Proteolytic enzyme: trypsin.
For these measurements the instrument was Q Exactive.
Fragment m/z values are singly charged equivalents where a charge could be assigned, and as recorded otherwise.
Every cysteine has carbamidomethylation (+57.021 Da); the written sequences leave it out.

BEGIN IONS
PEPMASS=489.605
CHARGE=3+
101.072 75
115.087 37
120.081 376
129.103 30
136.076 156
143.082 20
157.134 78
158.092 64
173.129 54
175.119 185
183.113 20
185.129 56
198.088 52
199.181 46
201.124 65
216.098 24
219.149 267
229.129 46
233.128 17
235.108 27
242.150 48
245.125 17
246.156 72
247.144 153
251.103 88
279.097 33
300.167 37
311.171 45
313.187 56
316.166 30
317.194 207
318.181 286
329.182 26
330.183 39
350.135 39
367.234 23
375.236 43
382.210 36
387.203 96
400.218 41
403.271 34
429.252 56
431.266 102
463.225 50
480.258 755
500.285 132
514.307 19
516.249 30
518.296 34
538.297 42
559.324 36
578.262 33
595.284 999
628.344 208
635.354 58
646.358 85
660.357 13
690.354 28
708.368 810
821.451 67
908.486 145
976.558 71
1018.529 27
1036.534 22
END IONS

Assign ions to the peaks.
101.072 → Imm-Q
115.087 → int. AA-CO
120.081 → Imm-F
136.076 → Imm-Y
143.082 → int. AA
157.134 → int. AL-CO
158.092 → y1-NH3+
173.129 → int. SL-CO
175.119 → y1+
183.113 → int. SL-H2O
185.129 → int. AL
198.088 → int. QS-H2O
201.124 → int. SL
216.098 → int. QS
219.149 → a2+
229.129 → y2-NH3+
235.108 → int. YA
242.150 → int. LQ
246.156 → y2+
247.144 → b2+
251.103 → int. DY-CO
279.097 → int. DY
311.171 → int. LQS-H2O
313.187 → int. ALQ
317.194 → y3+
318.181 → b3+
329.182 → int. LQS
350.135 → int. DYA
400.218 → int. ALQS
403.271 → a4+
431.266 → b4+
463.225 → y4-NH3+
480.258 → y4+
559.324 → b5+
578.262 → y5-NH3+
595.284 → y5+
628.344 → b6-H2O+
646.358 → b6+
690.354 → y6-H2O+
708.368 → y6+
821.451 → y7+
908.486 → y8+
1018.529 → y9-H2O+
1036.534 → y9+

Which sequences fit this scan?
1) FVALQSLLDYAAR (confident)

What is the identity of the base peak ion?
The signal at m/z 595.284 is annotated y5+: the last 5 residues (DYAAR), charge 1+.

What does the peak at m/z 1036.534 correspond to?
The ion y9+ accounts for m/z 1036.534: the last 9 residues (QSLLDYAAR), charge 1+.

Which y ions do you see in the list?
y1, y2, y3, y4, y5, y6, y7, y8 and y9.